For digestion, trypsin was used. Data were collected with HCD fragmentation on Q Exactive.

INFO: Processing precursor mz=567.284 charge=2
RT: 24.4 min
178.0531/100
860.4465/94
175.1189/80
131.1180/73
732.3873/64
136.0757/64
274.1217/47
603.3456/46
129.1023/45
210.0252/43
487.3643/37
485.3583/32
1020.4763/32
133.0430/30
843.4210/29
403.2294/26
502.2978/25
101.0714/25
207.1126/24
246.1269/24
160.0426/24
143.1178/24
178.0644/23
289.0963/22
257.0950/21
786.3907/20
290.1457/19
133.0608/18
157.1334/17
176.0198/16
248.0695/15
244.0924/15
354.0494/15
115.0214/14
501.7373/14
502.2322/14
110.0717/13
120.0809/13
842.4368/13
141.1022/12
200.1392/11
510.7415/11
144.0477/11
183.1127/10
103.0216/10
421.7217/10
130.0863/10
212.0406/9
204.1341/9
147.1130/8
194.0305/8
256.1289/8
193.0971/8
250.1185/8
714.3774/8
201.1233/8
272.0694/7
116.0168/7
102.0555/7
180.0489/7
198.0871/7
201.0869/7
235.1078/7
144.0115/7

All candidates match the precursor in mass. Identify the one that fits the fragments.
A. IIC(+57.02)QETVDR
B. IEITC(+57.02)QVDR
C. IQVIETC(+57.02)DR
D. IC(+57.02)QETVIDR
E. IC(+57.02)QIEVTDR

(D)
Counting the matched b and y ions gives 4 for A, 4 for B, 4 for C, 10 for D and 7 for E.

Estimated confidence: 0.99
Annotated peaks:
m/z 101.07: Imm-Q
m/z 102.06: Imm-E
m/z 133.04: Imm-C(cam)
m/z 175.12: y1
m/z 246.13: a2
m/z 274.12: b2
m/z 290.15: y2
m/z 403.23: y3
m/z 421.72: y7-H2O++
m/z 501.74: y8-H2O++
m/z 502.23: y8-NH3++
m/z 502.30: y4
m/z 510.74: y8++
m/z 603.35: y5
m/z 714.38: y6-H2O
m/z 732.39: y6
m/z 842.44: y7-H2O
m/z 843.42: y7-NH3
m/z 860.45: y7
m/z 1020.48: y8